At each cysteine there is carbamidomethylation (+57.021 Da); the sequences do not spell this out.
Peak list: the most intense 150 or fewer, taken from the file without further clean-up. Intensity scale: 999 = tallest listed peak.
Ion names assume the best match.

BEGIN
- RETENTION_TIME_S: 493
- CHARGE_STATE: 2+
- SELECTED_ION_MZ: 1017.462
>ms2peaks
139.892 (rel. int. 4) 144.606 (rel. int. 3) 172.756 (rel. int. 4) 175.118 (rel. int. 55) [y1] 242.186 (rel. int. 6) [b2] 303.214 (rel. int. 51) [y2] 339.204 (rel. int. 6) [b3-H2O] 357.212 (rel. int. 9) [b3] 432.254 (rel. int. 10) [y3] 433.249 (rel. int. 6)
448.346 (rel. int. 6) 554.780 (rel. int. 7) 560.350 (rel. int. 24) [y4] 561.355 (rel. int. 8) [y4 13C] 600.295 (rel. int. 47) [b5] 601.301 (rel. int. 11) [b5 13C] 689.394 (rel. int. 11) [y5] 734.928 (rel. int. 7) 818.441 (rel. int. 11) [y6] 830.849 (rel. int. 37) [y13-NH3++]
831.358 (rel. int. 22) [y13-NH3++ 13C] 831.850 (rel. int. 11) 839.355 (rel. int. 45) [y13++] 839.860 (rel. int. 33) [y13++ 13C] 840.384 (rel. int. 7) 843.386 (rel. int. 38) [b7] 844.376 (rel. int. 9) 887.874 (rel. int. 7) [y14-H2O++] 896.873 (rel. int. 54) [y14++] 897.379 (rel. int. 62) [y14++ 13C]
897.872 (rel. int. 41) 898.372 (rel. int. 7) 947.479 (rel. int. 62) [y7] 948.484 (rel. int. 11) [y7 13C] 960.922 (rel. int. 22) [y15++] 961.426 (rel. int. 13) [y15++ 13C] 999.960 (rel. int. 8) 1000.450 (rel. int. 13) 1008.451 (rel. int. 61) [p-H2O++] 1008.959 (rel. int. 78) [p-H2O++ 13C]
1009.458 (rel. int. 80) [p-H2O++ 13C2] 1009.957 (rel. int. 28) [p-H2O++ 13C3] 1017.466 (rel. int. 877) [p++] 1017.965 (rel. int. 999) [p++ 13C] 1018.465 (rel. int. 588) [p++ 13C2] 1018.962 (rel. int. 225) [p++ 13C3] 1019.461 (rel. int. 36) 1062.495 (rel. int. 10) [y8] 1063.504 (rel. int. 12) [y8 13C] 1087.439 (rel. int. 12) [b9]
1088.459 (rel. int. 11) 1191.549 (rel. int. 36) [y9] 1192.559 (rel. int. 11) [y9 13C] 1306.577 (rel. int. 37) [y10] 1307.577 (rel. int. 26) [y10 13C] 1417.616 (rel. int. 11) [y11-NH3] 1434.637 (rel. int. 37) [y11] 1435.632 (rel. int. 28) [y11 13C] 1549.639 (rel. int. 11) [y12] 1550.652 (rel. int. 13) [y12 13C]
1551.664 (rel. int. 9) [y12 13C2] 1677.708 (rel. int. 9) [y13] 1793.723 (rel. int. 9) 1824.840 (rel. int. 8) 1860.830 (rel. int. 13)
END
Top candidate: LKDQDQDEDEEEKEKR, 99%
Theoretical neutral mass: 2032.9185 Da
Explained intensity: 95%
Protein: General transcription factor IIF subunit 1 (GTF2F1, P35269)
Protein's organism: Homo sapiens
Neutral mass: 2032.909 Da

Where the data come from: Organism: Homo sapiens. Sample details: strain: K562; treatment: none (nuclear proteome); extract: nuclear extract, FASP digest; method: label-free, SAX fractionation; fraction: SAX pH 3. Digested with trypsin. MS/MS fragmentation: HCD.